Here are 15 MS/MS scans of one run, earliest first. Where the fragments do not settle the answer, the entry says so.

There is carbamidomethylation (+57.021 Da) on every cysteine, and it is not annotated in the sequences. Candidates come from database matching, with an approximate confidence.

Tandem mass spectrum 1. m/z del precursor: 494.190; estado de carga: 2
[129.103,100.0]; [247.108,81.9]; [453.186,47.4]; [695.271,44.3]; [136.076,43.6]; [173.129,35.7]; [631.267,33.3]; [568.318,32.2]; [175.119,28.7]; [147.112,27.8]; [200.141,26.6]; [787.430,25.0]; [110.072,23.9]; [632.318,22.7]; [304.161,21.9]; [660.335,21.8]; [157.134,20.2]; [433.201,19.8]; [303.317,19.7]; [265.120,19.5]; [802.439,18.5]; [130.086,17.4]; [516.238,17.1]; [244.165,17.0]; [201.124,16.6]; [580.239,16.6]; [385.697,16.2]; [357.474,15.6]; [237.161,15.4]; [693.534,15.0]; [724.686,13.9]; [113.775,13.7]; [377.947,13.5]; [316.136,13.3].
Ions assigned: 695.27 -> y5+ | 136.08 -> immonium Y | 631.27 -> y5-CH4SO+ | 175.12 -> y1+ | 304.16 -> y2+ | 433.20 -> y3+ | 265.12 -> a2+ | 516.24 -> y4-CH4SO+ | 580.24 -> y4+
Leading candidate: EYDM[+15.9949]EER, 90%
Bond coverage: 5 of 6
Neutral mass: 986.365 Da
Order not fixed by the main ion series: E1-Y2

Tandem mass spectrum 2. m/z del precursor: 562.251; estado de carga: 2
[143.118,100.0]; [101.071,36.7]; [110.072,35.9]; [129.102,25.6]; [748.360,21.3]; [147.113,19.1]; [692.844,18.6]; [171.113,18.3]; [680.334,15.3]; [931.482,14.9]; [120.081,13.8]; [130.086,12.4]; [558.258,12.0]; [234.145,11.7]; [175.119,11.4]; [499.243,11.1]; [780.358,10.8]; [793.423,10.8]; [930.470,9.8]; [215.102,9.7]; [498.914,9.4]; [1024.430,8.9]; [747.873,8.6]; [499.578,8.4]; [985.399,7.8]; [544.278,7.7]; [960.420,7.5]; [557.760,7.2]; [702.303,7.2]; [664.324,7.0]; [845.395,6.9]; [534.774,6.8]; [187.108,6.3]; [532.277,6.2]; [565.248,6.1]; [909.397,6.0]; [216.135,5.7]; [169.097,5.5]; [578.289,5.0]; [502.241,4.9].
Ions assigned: 175.12 -> y1+ | 780.36 -> y6+ | 215.10 -> b2+ | 1024.43 -> y8+ | 187.11 -> a2+ | 532.28 -> y4+ | 909.40 -> y7+
Leading candidate: VDETM[+15.9949]DEIR, 85% / something else, 15%
Bond coverage: 5 of 8
Neutral mass: 1122.487 Da
Order not fixed by the main ion series: T4-M5, D6-I8

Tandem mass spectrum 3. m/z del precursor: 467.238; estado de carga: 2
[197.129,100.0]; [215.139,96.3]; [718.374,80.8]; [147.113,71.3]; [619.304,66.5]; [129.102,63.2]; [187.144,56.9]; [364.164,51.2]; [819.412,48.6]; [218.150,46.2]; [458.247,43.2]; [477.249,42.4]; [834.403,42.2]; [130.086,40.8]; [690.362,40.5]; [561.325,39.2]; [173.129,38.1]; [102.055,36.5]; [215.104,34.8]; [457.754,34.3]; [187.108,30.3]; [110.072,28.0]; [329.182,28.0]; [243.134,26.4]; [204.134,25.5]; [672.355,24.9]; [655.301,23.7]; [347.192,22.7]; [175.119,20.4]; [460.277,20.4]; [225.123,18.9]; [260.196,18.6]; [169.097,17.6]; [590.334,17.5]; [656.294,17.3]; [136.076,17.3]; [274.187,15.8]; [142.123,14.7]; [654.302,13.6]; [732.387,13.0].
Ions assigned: 147.11 -> y1+ | 129.10 -> y1-H2O+ | 364.16 -> y3+ | 477.25 -> y4+ | 834.40 -> y7+ | 130.09 -> y1-NH3+ | 102.06 -> immonium E | 215.10 -> b2+ | 187.11 -> a2+ | 204.13 -> y2+ | 590.33 -> y5+
Leading candidate: VDEIICGK, 98%
Bond coverage: 7 of 7
Neutral mass: 932.461 Da
Order not fixed by the main ion series: none

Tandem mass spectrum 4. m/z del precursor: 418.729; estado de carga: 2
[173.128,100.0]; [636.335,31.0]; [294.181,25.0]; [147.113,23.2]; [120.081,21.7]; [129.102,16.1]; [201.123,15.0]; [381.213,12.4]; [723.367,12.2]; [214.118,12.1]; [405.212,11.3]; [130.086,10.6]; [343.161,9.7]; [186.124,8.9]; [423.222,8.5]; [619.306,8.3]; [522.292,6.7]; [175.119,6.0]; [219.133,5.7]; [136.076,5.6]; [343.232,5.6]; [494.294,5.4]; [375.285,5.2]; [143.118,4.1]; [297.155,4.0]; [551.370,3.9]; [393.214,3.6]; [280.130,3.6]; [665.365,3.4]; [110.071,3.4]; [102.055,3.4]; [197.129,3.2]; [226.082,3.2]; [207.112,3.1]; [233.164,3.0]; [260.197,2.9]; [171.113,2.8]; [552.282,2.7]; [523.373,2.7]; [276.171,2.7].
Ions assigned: 173.13 -> a2+ | 636.34 -> y5+ | 294.18 -> y2+ | 147.11 -> y1+ | 120.08 -> immonium F | 129.10 -> y1-H2O+ | 201.12 -> b2+ | 214.12 -> int NV | 405.21 -> y3-H2O+ | 130.09 -> y1-NH3+ | 343.16 -> int NVE | 186.12 -> int NV-CO | 423.22 -> y3+ | 619.31 -> y5-NH3+ | 522.29 -> y4+ | 297.16 -> b3-H2O+ | 102.06 -> immonium E | 276.17 -> y2-H2O+
Leading candidate: SLNVEFK, 90%
Bond coverage: 5 of 6
Neutral mass: 835.443 Da
Order not fixed by the main ion series: S1-L2

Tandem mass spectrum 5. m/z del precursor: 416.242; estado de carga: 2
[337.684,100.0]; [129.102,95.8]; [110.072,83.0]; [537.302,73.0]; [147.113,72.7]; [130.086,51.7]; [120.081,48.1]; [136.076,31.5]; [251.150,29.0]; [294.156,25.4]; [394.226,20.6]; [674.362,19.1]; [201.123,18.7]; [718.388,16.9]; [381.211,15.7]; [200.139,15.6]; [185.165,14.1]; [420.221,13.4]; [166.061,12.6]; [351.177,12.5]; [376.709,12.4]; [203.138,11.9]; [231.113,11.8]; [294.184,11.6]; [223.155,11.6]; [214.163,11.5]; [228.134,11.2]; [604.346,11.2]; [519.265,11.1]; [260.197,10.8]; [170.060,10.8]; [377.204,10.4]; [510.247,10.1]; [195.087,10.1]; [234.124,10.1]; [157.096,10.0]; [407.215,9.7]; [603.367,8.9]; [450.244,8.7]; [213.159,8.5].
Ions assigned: 129.10 -> y1-H2O+ | 147.11 -> y1+ | 130.09 -> y1-NH3+ | 718.39 -> y6+ | 200.14 -> a2+ | 420.22 -> y3+ | 228.13 -> b2+ | 604.35 -> y5+
Leading candidate: INAISWK, 70% / something else, 30%
Neutral mass: 830.469 Da

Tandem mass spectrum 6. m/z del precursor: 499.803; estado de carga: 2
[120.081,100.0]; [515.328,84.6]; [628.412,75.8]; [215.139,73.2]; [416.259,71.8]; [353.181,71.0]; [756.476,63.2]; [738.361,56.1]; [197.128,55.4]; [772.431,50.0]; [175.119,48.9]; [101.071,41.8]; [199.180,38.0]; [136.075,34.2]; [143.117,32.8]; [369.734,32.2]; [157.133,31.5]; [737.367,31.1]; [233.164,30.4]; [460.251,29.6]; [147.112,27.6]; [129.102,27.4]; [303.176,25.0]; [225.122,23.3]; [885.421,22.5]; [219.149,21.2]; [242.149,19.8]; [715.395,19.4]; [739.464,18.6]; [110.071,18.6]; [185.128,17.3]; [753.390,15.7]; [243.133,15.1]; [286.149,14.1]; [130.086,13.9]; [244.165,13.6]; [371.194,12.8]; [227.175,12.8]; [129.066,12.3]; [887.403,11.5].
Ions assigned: 515.33 -> y4+ | 628.41 -> y5+ | 215.14 -> a2+ | 416.26 -> y3+ | 353.18 -> b3-H2O+ | 756.48 -> y6+ | 175.12 -> y1+ | 101.07 -> immonium Q | 303.18 -> y2+ | 225.12 -> b2-H2O+ | 242.15 -> int IQ | 243.13 -> b2+ | 286.15 -> y2-NH3+ | 371.19 -> b3+
Leading candidate: EIQLVIQR, 95%
Bond coverage: 6 of 7
Neutral mass: 997.591 Da
Order not fixed by the main ion series: E1-I2

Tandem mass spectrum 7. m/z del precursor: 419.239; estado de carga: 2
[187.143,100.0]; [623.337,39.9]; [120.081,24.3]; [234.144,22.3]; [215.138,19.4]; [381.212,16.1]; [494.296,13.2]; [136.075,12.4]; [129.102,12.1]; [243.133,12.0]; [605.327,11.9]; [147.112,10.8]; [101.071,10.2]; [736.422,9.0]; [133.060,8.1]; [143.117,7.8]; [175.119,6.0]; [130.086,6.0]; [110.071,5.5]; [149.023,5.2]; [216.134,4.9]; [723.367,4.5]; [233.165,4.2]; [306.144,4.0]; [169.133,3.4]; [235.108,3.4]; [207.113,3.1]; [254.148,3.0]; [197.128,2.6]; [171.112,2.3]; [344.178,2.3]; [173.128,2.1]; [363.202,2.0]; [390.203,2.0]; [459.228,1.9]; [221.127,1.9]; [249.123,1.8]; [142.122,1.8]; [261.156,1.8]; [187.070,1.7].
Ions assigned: 187.14 -> a2+ | 623.34 -> y5+ | 120.08 -> immonium F | 234.14 -> y2+ | 215.14 -> b2+ | 381.21 -> y3+ | 494.30 -> y4+ | 129.10 -> y1-H2O+ | 243.13 -> int LE | 605.33 -> y5-H2O+ | 147.11 -> y1+ | 736.42 -> y6+ | 130.09 -> y1-NH3+ | 216.13 -> y2-H2O+ | 233.17 -> int LF-CO | 235.11 -> int FS | 207.11 -> int FS-CO | 197.13 -> b2-H2O+ | 344.18 -> b3+ | 363.20 -> y3-H2O+ | 390.20 -> int ELF | 261.16 -> int LF
Leading candidate: TLELFSK, 95%
Bond coverage: 6 of 6
Neutral mass: 836.463 Da
Order not fixed by the main ion series: none

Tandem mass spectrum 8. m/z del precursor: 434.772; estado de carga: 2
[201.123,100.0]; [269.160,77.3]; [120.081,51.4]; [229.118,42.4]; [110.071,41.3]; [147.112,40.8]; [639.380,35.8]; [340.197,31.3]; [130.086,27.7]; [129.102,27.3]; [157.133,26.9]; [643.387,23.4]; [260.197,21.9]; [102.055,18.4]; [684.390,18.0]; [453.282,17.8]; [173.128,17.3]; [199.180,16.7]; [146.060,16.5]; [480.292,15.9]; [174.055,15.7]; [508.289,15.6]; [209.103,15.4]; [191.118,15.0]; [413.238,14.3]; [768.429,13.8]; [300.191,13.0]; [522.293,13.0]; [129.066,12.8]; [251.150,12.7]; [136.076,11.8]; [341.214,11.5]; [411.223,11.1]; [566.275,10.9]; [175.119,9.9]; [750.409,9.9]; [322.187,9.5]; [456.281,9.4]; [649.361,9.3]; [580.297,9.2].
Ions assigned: none
Leading candidate: unidentified
Neutral mass: 867.529 Da

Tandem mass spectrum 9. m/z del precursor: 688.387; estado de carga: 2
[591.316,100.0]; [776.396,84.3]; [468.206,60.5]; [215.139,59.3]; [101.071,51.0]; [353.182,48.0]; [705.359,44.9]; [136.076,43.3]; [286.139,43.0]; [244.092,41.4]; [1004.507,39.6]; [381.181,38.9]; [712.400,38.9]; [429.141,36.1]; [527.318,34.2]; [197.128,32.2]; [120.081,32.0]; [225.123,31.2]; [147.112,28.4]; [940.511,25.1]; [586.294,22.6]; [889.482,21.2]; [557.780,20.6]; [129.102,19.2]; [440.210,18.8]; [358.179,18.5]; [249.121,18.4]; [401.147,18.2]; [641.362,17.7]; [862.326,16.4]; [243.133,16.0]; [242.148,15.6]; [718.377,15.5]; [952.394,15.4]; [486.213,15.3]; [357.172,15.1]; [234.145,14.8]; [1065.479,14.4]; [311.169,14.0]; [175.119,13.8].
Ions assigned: none
Leading candidate: none found
Neutral mass: 1374.759 Da

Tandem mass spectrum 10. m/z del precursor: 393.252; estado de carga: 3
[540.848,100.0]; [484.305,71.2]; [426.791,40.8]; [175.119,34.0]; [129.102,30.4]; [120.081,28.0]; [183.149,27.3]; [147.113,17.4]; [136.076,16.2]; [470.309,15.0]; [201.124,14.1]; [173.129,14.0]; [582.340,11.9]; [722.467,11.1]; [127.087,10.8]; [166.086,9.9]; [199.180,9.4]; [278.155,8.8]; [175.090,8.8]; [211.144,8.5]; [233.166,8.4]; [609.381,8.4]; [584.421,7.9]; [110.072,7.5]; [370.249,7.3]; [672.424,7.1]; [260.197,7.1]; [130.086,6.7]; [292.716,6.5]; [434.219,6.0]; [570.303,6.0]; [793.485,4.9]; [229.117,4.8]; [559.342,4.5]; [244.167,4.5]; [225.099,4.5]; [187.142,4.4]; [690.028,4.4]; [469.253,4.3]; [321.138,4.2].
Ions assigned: none
Leading candidate: unknown
Neutral mass: 1176.734 Da

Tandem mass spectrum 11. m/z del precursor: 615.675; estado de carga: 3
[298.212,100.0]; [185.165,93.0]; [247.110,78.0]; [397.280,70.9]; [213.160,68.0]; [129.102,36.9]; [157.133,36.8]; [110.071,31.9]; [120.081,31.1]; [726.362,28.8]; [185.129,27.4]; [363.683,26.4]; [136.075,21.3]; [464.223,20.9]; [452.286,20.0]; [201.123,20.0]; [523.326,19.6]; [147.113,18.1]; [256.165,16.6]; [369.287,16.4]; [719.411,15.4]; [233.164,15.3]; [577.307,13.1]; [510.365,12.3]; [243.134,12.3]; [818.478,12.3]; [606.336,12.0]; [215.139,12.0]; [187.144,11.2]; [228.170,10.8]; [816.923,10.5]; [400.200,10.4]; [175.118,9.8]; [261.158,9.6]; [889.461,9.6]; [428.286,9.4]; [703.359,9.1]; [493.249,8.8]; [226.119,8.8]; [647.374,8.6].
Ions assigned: none
Leading candidate: no reliable match
Neutral mass: 1844.003 Da

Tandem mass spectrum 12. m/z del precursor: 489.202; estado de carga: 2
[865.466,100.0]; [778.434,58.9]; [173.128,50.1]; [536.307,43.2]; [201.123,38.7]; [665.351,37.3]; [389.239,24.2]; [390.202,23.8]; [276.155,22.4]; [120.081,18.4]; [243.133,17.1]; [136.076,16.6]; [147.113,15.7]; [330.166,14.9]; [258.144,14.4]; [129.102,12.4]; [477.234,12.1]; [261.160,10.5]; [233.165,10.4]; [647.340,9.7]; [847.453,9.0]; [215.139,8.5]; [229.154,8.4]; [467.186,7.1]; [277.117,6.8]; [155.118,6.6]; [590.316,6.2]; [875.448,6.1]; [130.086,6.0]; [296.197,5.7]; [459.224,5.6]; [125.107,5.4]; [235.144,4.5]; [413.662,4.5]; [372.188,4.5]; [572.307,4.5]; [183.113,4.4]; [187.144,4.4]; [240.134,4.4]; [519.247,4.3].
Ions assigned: none
Leading candidate: unidentified
Neutral mass: 976.389 Da

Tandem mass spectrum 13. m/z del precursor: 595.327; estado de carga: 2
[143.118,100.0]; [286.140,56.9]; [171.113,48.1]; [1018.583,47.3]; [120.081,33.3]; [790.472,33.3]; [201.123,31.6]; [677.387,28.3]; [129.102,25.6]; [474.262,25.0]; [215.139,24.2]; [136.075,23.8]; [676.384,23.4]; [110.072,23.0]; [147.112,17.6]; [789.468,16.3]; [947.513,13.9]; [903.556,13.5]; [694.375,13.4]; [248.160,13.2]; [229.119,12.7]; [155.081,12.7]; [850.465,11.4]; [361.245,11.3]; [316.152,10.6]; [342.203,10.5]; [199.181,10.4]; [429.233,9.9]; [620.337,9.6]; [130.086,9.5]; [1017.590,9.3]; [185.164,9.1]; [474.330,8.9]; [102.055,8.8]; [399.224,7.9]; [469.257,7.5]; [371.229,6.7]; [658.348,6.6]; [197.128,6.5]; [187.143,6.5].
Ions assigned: none
Leading candidate: no confident match
Neutral mass: 1188.639 Da

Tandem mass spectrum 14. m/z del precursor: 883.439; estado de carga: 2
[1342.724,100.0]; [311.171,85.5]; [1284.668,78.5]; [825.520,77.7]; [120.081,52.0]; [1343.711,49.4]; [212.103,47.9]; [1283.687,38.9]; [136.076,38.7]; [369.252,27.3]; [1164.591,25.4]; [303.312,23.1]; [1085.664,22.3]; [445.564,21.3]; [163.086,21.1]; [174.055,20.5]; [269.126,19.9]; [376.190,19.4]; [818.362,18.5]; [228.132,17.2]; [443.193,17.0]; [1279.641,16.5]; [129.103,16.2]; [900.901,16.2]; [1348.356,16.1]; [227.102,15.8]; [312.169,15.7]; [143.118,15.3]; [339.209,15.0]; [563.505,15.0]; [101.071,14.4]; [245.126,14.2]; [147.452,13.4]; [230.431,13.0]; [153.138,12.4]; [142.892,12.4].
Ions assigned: none
Leading candidate: unidentified
Neutral mass: 1764.863 Da

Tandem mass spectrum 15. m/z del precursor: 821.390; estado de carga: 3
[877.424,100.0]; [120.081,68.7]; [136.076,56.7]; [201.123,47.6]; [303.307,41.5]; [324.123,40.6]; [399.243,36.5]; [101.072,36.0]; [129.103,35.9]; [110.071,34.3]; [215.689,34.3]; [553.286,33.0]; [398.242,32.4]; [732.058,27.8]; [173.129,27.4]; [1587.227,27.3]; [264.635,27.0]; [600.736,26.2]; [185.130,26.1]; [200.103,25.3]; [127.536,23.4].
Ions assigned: none
Leading candidate: not identified
Neutral mass: 2461.148 Da

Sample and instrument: Enzyme: trypsin. Which fragmentation method? HCD.